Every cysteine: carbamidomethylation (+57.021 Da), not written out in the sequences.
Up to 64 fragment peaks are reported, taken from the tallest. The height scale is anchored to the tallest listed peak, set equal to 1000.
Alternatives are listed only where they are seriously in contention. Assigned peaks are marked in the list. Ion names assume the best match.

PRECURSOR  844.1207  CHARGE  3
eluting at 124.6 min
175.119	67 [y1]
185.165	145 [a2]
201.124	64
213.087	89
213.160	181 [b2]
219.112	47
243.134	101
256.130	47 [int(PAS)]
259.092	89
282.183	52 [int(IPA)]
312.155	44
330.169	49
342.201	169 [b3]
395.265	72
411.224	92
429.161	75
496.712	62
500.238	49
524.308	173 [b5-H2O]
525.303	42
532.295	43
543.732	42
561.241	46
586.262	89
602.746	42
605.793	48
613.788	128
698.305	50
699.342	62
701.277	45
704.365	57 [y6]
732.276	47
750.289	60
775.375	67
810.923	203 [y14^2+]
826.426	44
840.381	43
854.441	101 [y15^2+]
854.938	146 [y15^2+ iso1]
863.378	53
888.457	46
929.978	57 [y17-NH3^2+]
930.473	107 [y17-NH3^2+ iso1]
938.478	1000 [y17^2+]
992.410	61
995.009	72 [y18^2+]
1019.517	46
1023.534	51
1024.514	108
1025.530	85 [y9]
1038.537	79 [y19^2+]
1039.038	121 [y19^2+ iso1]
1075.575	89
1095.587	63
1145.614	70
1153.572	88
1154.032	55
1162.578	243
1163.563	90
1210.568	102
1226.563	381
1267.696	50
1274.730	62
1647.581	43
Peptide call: VLELSIPASPEQIQHLASEIAER
Estimated probability: 90%
Modified residues: none | Calculated mass: 2529.3439 Da | Intensity explained: 45% | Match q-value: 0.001 | Species: Cricetulus griseus | Measured neutral mass: 2529.340 Da | Residues whose order the peaks leave open: V1-L2, P7-A8, P10-Q14, H15-A17, S18-E22

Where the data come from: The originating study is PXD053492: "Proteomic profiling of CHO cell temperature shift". Organism(s): Cricetulus griseus. Sample details: strain: CHO-K1 (monoclonal antibody producing); material: cells; medium: SFM-II; treatment: 37 °C (no shift). Protease for the digest: trypsin. Instrument: Orbitrap Eclipse, HCD.